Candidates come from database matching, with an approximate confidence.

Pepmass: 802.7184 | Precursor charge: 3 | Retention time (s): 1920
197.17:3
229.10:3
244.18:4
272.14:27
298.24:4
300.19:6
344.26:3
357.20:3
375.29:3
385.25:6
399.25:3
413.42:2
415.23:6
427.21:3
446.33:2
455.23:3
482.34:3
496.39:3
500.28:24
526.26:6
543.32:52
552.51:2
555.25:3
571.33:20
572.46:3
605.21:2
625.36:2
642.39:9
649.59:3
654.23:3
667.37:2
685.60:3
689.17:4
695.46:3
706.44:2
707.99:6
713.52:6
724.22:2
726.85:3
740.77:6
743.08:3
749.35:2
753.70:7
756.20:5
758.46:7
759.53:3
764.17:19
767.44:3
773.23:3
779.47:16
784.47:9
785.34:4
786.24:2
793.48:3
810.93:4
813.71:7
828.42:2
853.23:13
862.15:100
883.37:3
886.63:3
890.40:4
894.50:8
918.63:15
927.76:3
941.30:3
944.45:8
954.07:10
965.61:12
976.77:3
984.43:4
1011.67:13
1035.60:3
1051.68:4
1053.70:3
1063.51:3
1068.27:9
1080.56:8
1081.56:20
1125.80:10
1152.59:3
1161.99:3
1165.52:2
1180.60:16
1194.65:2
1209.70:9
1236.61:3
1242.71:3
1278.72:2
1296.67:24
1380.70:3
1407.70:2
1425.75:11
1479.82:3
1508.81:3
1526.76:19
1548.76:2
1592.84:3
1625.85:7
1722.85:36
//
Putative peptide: (cam)-VDIDALPVTESEDADHVPAAER (about even) / VD(cam)IDALPVTESEDADHVPAAER (less likely)
The doubt is over which residue is modified.
Neutral mass: 2405.133 Da
Explained peaks, taking the likeliest candidate: 375.29 is y3; 446.33 is y4; 543.32 is y5; 642.39 is y6; 779.47 is y7; 894.50 is y8; 965.61 is y9; 1080.56 is y10; 1209.70 is y11; 1296.67 is y12; 1425.75 is y13; 713.52 is y13^2; 1526.76 is y14; 764.17 is y14^2; 1625.85 is y15; 1722.85 is y16; 862.15 is y16^2; 918.63 is y17^2; 954.07 is y18^2; 1011.67 is y19^2; 1068.27 is y20^2; 1125.80 is y21^2; 272.14 is b2; 385.25 is b3; 500.28 is b4; 571.33 is b5; 625.36 is y6-NH3; 1063.51 is y10-NH3; 1407.70 is y13-H2O; 853.23 is y16-H2O^2; 244.18 is a2; 572.46 is b5 iso1

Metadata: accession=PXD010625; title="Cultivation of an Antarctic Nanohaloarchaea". Sample details: run type: fraction series; organism: Candidatus Nanohaloarchaeum antarcticus with Halorubrum lacusprofundi (enrichment co-culture); material: cells (whole cell protein extract); extract: SDS-PAGE gel slice, in-gel trypsin digest; fraction: gel slice 175-315 kDa. Proteins were digested with trypsin. Spectra were acquired on Orbitrap Fusion Lumos. MS2 resolution: low (0.5 m/z tolerance).